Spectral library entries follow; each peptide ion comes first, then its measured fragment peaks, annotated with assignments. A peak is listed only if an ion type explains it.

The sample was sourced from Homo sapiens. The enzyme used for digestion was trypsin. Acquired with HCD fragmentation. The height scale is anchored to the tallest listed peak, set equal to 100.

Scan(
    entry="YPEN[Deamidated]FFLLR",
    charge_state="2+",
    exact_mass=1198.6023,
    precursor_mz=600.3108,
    mz=np.array([120.081,136.076,175.120,199.108,227.103,233.129,261.124,288.204,342.131,401.289,489.201,509.774,518.779,548.357,695.427,810.454,921.490,939.497,1036.550]),
    rel=np.array([22,63,23,22,20,20,13,11,17,19,4,10,100,23,38,70,7,85,39]),
    ann=["Imm-F","Imm-Y","y1","int PE-CO","int PE","a2","b2","y2","int PEN[Deamidated]","y3","int PEN[Deamidated]F","y8-H2O^2","y8^2","y4","y5","y6","y7-H2O","y7","y8"]
)
Posterior probability: 99%

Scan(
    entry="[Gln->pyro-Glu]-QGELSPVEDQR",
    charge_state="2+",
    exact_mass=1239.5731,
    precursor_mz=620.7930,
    mz=np.array([169.061,169.133,173.129,175.119,183.113,197.128,201.123,270.107,286.150,298.103,303.177,326.170,372.188,383.195,407.192,411.187,415.706,441.197,470.224,480.207,498.220,547.249,646.322,725.353,726.345,743.368,830.397]),
    rel=np.array([1,2,1,3,7,5,3,2,1,9,28,1,11,8,2,7,3,2,1,9,16,10,4,2,3,100,18]),
    ann=["b2","int PV-CO","int LS-CO","y1","int LS-H2O","int PV","int LS","a3","y2-NH3","b3","y2","int PVE","y6^2","a4","y7-NH3^2","b4","y7^2","int PVED","a5","b5-H2O","b5","y4","y5","y6-H2O","y6-NH3","y6","y7"]
)
Posterior probability: 99%

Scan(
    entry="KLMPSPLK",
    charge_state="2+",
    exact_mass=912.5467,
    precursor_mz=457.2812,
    mz=np.array([129.103,130.087,147.113,183.150,185.093,211.145,224.177,225.161,242.187,260.198,355.218,356.203,357.251,373.228,395.231,444.283,448.769,523.329,539.303,541.337,557.313,654.366,672.377,739.457,767.446,785.464]),
    rel=np.array([100,19,30,4,5,5,6,15,10,7,11,5,46,11,11,11,19,9,10,78,17,8,69,5,14,51]),
    ann=["y1-H2O","y1-NH3","y1","int PL-CO","int PS","int PL","b2-H2O","b2-NH3","b2","y2","b3-H2O","b3-NH3","y3","b3","int PSPL","y4","precursor-NH3^2","y5-H2O","b5-H2O","y5","b5","b6","y6","a7","b7","y7"]
)
Posterior probability: 99%

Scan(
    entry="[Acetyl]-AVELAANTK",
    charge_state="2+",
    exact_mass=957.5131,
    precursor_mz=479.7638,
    mz=np.array([102.055,114.055,129.102,130.086,143.081,147.113,185.128,186.087,201.123,213.123,215.139,216.097,229.118,230.149,243.133,248.160,257.124,314.171,342.165,344.194,345.173,362.202,416.210,433.239,455.249,504.277,617.361,728.393,746.403]),
    rel=np.array([20,8,34,17,9,35,21,8,45,100,16,23,67,8,8,40,10,8,48,8,14,41,7,47,9,83,66,19,47]),
    ann=["Imm-E","b1","y1-H2O","y1-NH3","int AA","y1","a2","int AN","int VE-CO","b2","int EL-CO","int NT","int VE","y2-H2O","int EL","y2","int AAN","a3","b3","y3-H2O","y3-NH3","y3","y4-NH3","y4","b4","y5","y6","y7-H2O","y7"]
)
Posterior probability: 99%